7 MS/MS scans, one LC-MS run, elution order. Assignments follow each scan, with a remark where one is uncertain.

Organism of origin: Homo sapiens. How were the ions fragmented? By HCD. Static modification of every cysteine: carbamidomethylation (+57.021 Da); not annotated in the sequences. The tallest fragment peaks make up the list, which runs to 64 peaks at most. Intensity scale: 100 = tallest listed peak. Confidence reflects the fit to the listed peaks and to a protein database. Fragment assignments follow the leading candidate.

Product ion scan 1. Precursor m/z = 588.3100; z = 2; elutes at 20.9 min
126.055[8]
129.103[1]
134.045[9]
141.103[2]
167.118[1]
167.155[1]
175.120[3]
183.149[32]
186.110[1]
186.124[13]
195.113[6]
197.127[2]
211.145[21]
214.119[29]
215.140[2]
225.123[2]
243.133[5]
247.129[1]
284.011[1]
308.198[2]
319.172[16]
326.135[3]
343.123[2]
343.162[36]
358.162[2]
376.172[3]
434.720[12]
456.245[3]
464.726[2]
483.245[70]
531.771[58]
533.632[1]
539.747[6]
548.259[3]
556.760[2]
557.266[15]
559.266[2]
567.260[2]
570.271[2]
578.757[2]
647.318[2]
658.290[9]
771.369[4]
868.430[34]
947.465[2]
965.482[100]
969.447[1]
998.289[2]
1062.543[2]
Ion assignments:
y1 +R: 175.120
y3 +GS: 319.172
y6 +SHD: 658.290
y7 +I: 771.369
y8 +P: 868.430
y8^2: 434.720
y9 +P: 965.482
y9^2: 483.245
y10 +P: 1062.543
y10^2: 531.771
b2 +LP: 211.145
b3 +P: 308.198
y9-18: 947.465
a2: 183.149
int. PP-28: 167.118
int. PP: 195.113
int. PPISHD: 647.318
Call: LPPPISHDGSR
Reliability: 99%
Mods: none; Theoretical neutral mass: 1174.6095 Da; Protein: Synaptotagmin-17 (SYT17, Q9BSW7); Precursor neutral mass: 1174.605 Da

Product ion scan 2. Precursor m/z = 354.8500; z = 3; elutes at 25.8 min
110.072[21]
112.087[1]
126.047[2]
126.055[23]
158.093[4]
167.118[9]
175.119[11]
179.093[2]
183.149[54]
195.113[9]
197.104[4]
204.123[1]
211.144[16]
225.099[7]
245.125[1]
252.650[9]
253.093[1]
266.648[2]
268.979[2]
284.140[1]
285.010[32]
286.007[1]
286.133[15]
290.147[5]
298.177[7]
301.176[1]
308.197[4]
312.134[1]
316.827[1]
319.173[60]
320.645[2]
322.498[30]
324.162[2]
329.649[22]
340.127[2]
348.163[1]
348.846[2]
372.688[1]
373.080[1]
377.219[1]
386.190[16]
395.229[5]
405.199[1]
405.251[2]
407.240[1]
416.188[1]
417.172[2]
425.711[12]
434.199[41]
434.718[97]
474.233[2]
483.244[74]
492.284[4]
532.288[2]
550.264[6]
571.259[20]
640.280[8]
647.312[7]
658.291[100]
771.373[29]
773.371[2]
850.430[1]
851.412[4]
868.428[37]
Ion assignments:
y1 +R: 175.119
y3 +GS: 319.173
y4 +D: 434.199
y5 +H: 571.259
y5^2: 286.133
y6 +S: 658.291
y6^2: 329.649
y7 +I: 771.373
y7^2: 386.190
y8 +P: 868.428
y8^2: 434.718
y8^3: 290.147
y9^2 +P: 483.244
y9^3: 322.498
b2 +PP: 195.113
b4 +PI: 405.251
b5 +S: 492.284
b7^2 +HD: 372.688
y1-17: 158.093
y2-17: 245.125
y4-18: 416.188
y4-17: 417.172
y6-18: 640.280
y6-18^2: 320.645
y8-18^2: 425.711
y9-18^2: 474.233
a2: 167.118
precursor-18^3: 348.846
int. PI-28: 183.149
int. SH-28: 197.104
int. PI: 211.144
int. SH: 225.099
int. HD: 253.093
int. PIS: 298.177
int. PPI: 308.197
int. SHD: 340.127
int. PPIS: 395.229
int. PPISH: 532.288
int. PISHD: 550.264
int. PPISHD: 647.312
imm H: 110.072
imm R-17: 112.087
Call: PPPISHDGSR
Reliability: 99%
Mods: none; Theoretical neutral mass: 1061.5254 Da; Protein: Synaptotagmin-17 (SYT17, Q9BSW7); Precursor neutral mass: 1061.528 Da

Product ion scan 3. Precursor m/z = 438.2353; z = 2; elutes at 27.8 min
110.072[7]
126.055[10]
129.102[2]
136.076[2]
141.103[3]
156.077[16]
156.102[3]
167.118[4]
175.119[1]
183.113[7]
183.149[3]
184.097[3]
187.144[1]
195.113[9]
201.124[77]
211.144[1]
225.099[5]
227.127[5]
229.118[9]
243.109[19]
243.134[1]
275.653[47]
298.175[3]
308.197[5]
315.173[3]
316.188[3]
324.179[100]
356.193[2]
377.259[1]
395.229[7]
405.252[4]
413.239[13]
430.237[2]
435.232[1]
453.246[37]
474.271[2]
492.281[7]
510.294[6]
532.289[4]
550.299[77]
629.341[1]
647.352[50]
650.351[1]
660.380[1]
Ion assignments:
y1 +H: 156.077
y2 +S: 243.109
y3 +I: 356.193
y4 +P: 453.246
y4^2: 227.127
y5 +P: 550.299
y5^2: 275.653
y6 +P: 647.352
y6^2: 324.179
b2 +DL: 229.118
y2-18: 225.099
y4-18: 435.232
y5-18: 532.289
y6-18: 629.341
y6-18^2: 315.173
a2: 201.124
a3: 298.175
int. PP-28: 167.118
int. LP-28: 183.149
int. PP: 195.113
int. LP: 211.144
int. LPP: 308.197
int. PPIS: 395.229
int. LPPP: 405.252
int. PPPIS: 492.281
imm H: 110.072
Call: DLPPPISH
Reliability: 99%
Mods: none; Theoretical neutral mass: 874.4549 Da; Protein: Synaptotagmin-17 (SYT17, Q9BSW7); Precursor neutral mass: 874.456 Da

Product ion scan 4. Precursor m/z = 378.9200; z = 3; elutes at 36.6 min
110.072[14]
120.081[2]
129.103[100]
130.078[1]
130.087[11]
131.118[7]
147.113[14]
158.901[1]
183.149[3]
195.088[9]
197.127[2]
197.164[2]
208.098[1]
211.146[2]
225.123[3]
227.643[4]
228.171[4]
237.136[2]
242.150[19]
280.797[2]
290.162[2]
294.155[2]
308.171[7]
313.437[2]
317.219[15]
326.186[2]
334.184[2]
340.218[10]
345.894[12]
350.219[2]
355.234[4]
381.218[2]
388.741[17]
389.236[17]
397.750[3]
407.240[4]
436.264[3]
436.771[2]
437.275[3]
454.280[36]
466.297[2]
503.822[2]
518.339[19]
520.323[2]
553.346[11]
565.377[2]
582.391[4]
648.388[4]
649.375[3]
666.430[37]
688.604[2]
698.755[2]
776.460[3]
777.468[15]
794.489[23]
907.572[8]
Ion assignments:
y1 +K: 147.113
y3 +GL: 317.219
y4 +H: 454.280
y4^2: 227.643
y5 +V: 553.346
y6 +L: 666.430
y7 +Q: 794.489
y7^2: 397.750
y8 +I: 907.572
y9^2 +K: 518.339
y9^3: 345.894
b2 +VK: 228.171
y1-18: 129.103
y1-17: 130.087
y4-18: 436.264
y7-17: 777.468
y7-17^2: 389.236
b2-17: 211.146
b5-17: 565.377
int. HG: 195.088
int. VH: 237.136
int. IQ: 242.150
int. VHG: 294.155
int. HGL: 308.171
int. LVH: 350.219
int. IQL: 355.234
int. LVHG: 407.240
imm H: 110.072
Call: VKIQLVHGLK
Reliability: 90%
Mods: none; Theoretical neutral mass: 1133.7285 Da; Protein: Synaptotagmin-17 (SYT17, Q9BSW7); Precursor neutral mass: 1133.738 Da

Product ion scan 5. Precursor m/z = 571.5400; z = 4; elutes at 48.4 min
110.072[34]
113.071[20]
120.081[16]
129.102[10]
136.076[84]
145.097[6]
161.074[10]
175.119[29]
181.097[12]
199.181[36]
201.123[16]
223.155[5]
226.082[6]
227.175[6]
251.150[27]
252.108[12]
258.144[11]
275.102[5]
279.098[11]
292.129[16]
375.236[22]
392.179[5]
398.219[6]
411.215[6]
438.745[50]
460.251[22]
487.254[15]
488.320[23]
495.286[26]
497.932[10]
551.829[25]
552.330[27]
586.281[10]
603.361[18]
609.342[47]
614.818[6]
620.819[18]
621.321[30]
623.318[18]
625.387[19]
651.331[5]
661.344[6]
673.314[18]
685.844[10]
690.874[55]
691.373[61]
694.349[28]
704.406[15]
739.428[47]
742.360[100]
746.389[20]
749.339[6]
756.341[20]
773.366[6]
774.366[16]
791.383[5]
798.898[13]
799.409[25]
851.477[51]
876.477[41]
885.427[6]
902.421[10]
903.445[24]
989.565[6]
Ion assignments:
y1 +R: 175.119
y3 +TV: 375.236
y4 +L: 488.320
y6 +NH: 739.428
y7 +H: 876.477
y7^2: 438.745
y8 +L: 989.565
y8^2: 495.286
y9^2 +L: 551.829
y10^2 +D: 609.342
y11^2 +Y: 690.874
b5: 586.281
b6 +S: 673.314
b7 +T: 774.366
b8 +Q: 902.421
y12-17^2: 746.389
a2: 161.074
int. LL-28: 199.181
int. TV: 201.123
int. LH-28: 223.155
int. LL: 227.175
int. LH: 251.150
int. HN: 252.108
int. YD: 279.098
int. QY: 292.129
int. YDL: 392.179
int. LHF: 398.219
imm H: 110.072
imm F: 120.081
imm Y: 136.076
y9^2 isotope: 552.330
y11^2 isotope: 691.373
Call: GMLHFSTQYDLLHNHLTVR at M+1
Reliability: 60%
Alternatives: GMLHFSTQ[Deamidated]YDLLHNHLTVR [30%]
The 1 Da shift has two readings: isotope or deamidation.
Protein: Synaptotagmin-17 (SYT17, Q9BSW7); Precursor neutral mass: 2282.131 Da (M+1 peak)

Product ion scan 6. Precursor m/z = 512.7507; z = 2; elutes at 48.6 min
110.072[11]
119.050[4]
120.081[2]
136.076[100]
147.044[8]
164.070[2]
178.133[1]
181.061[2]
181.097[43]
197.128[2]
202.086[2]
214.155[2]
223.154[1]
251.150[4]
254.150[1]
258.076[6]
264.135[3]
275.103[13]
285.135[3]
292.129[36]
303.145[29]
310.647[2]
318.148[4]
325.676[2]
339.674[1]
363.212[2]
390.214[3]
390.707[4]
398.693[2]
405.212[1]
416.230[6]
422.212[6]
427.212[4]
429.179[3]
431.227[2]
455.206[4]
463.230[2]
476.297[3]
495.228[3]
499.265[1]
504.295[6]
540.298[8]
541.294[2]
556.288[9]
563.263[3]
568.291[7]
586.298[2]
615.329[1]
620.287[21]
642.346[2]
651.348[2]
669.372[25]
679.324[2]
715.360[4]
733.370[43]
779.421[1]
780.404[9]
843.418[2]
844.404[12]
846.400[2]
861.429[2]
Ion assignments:
y2 +HF: 303.145
y3 +L: 416.230
y4 +M[Oxidation]: 563.263
y5 +G: 620.287
y5^2: 310.647
y6 +L: 733.370
y7 +Q: 861.429
b2 +YQ: 292.129
b3 +L: 405.212
y2-18: 285.135
y4-64: 499.265
y5-64: 556.288
y6-64: 669.372
y7-17: 844.404
b2-17: 275.103
a2: 264.135
int. LH-28: 223.154
int. LH: 251.150
int. LGM[Oxidation]: 318.148
int. GM[Oxidation]LH: 455.206
imm H: 110.072
imm F: 120.081
imm Y: 136.076
Call: YQLGM[Oxidation]LHF
Reliability: 99%
Mods: oxidation on M5; Theoretical neutral mass: 1023.4848 Da; Protein: Synaptotagmin-17 (SYT17, Q9BSW7); Precursor neutral mass: 1023.487 Da

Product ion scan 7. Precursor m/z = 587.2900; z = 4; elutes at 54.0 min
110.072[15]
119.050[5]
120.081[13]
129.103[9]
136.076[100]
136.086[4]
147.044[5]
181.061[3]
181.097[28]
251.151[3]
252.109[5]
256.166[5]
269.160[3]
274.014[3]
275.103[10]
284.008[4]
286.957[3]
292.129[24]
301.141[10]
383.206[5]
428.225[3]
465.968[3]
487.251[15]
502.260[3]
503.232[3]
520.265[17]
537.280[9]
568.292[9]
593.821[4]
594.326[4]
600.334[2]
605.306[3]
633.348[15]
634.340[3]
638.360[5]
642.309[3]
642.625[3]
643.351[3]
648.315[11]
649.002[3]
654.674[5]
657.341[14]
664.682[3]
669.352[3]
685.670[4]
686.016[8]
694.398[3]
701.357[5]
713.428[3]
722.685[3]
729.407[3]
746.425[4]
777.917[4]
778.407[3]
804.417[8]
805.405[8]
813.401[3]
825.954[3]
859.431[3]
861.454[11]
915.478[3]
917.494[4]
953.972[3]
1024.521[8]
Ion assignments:
y2 +HL: 269.160
y3 +N: 383.206
y4 +H: 520.265
y5 +L: 633.348
y6 +L: 746.425
y7 +D: 861.454
y8 +Y: 1024.521
y17^3: 685.670
b2 +YQ: 292.129
y2-18: 251.151
y4-17: 503.232
y6-17: 729.407
b2-17: 275.103
int. HN: 252.109
imm H: 110.072
imm F: 120.081
imm Y: 136.076
Call: YQLGM[Oxidation]LHFSTQYDLLHNHL
Reliability: 90%
Mods: oxidation on M5; Theoretical neutral mass: 2345.1263 Da; Protein: Synaptotagmin-17 (SYT17, Q9BSW7); Precursor neutral mass: 2345.131 Da